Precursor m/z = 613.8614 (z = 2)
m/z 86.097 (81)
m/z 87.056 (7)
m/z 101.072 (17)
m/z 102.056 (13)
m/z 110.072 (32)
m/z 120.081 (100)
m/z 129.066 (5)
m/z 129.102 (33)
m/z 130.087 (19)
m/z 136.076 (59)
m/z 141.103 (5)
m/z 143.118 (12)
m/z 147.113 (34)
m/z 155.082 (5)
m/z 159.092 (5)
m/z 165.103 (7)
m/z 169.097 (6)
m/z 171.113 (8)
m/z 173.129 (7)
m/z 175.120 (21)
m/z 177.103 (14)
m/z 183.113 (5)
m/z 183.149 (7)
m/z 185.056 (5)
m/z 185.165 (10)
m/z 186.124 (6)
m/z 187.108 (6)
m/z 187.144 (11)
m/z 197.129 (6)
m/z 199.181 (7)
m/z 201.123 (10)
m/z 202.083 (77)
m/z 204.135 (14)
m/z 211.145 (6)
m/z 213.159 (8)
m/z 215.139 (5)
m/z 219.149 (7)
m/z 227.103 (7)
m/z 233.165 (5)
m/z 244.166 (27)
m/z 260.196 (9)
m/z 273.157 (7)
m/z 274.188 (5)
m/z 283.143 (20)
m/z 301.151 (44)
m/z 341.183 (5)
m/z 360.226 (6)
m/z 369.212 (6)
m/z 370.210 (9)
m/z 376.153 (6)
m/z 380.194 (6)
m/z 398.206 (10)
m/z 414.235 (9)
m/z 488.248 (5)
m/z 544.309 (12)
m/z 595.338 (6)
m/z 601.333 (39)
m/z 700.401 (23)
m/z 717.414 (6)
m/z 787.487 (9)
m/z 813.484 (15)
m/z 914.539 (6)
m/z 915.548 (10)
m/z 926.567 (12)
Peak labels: {"immonium L/I": 86.10, "immonium N": 87.06, "y1-H2O+": 129.10, "y1-NH3+": 130.09, "y1+": 147.11, "int. GP": 155.08, "b2-NH3+": 185.06, "int. VL-CO": 185.17, "y2-H2O+": 186.12, "y2-NH3+": 187.11, "b2+": 202.08, "y2+": 204.14, "int. VL": 213.16, "a3+": 273.16, "b3-H2O+": 283.14, "b3+": 301.15, "int. VGPS": 341.18, "y4+": 360.23, "int. PSGVG": 398.21, "b4+": 414.24, "y6+": 544.31, "y7+": 601.33, "y8+": 700.40, "y9+": 813.48, "y10+": 926.57}
Peptide candidates: {"SNVLLVGPSGVGK": "99%"}
Molecular formula: C54H95N15O17; Mass error: +4.2 ppm; Bonds covered: 9 of 12; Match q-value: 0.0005; Protein's organism: Caenorhabditis elegans; Stretches of unproven order: S1-N2, P8-S9, G10-V11

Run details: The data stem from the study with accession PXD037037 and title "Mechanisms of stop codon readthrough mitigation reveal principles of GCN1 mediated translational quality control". Organisms in this study: Caenorhabditis elegans and Homo sapiens. The peptides result from digestion with trypsin. Setup: Q Exactive HF, HCD.